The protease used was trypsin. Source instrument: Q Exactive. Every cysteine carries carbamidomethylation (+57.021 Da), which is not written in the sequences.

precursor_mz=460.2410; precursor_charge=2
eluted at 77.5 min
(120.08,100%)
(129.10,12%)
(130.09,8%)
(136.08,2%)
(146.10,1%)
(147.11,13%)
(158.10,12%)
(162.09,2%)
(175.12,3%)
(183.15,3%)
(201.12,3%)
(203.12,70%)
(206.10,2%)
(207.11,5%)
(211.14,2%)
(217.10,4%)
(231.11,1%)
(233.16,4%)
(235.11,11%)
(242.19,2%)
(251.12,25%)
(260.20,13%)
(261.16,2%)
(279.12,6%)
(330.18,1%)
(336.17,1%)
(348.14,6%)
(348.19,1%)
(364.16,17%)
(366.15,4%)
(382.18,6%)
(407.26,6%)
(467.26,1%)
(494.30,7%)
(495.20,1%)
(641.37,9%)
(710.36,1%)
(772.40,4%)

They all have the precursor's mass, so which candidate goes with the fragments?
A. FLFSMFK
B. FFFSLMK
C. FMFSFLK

Answer: C

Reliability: 99%
Peaks accounted for: 147.11 y1 +K, 260.20 y2 +L, 407.26 y3 +F, 494.30 y4 +S, 641.37 y5 +F, 772.40 y6 +M, 279.12 b2 +FM, 129.10 y1-18, 130.09 y1-17, 242.19 y2-18, 495.20 b4-18, 251.12 a2, 207.11 FS-28 internal, 217.10 FS-18 internal, 233.16 FL-28 internal, 235.11 FS internal, 261.16 FL internal, 330.18 SFL-18 internal, 348.14 MFS-18 internal, 348.19 SFL internal, 364.16 FSF-18 internal, 366.15 MFS internal, 382.18 FSF internal, 120.08 F immonium